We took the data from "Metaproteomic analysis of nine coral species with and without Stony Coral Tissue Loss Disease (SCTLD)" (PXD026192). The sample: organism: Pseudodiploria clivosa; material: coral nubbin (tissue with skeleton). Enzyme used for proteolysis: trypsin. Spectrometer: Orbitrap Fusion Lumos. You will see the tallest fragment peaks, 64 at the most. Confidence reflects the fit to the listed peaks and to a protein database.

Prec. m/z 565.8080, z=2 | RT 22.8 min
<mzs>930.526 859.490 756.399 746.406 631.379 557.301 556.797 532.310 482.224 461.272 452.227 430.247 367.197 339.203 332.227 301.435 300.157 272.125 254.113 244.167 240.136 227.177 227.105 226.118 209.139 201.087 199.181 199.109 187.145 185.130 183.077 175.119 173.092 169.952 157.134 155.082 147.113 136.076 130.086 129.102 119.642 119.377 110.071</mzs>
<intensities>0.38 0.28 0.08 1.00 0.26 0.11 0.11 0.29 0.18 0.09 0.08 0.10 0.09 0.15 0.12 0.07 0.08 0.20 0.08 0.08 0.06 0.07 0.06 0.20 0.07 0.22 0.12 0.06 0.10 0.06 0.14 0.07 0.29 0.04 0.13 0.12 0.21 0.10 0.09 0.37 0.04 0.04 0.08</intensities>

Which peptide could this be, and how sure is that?
1) EAAIN(deam)VAEGKK (confidence 99%)

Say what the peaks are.
129.102 (y1-H2O); 130.086 (y1-NH3); 147.113 (y1); 157.134 (AI-CO internal); 173.092 (a2); 183.077 (b2-H2O); 185.130 (AI internal); 201.087 (b2); 254.113 (b3-H2O); 272.125 (b3); 300.157 (AIN(deam) internal); 332.227 (y3); 367.197 (b4-H2O); 430.247 (y8^2); 461.272 (y4); 482.224 (b5-H2O); 532.310 (y5); 556.797 (precursor-H2O^2); 557.301 (precursor-H2O^2 13C); 631.379 (y6); 746.406 (y7); 859.490 (y8); 930.526 (y9)

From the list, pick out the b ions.
b2 and b3.

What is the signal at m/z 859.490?
m/z 859.490, ion y8, the last 8 residues (INVAEGKK), charge 1+.